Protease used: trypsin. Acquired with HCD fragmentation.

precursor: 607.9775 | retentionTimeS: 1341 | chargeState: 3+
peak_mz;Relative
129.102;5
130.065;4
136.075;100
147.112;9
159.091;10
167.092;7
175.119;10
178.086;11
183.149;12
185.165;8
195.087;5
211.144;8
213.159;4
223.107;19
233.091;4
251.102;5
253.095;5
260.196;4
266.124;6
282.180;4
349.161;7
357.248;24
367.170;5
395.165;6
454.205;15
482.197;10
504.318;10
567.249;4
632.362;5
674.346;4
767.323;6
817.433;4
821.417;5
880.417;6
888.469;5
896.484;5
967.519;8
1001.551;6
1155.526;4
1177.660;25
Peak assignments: 147.112 [y1]; 260.196 [y2]; 357.248 [y3]; 504.318 [y4]; 896.484 [y7]; 967.519 [y8]; 1177.660 [y10]; 251.102 [b2]; 129.102 [y1-H2O]; 821.417 [y15-NH3(2+)]; 233.091 [b2-H2O]; 223.107 [a2]; 167.092 [internal GH-CO]; 183.149 [internal PI-CO]; 195.087 [internal GH]; 211.144 [internal PI]; 266.124 [internal AGH]; 282.180 [internal PIA]; 395.165 [internal EAGH]; 674.346 [internal PIATYQ]; 136.075 [imm(Y)]
Best match: YSEAGHPIATYQFPLK, probability 99%
Molecular formula: C86H124N20O24
Monoisotopic mass: 1820.9097 Da
Mass error: +0.5 ppm
Backbone bonds with an ion: 8 of 15
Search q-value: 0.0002
Measured neutral mass: 1820.911 Da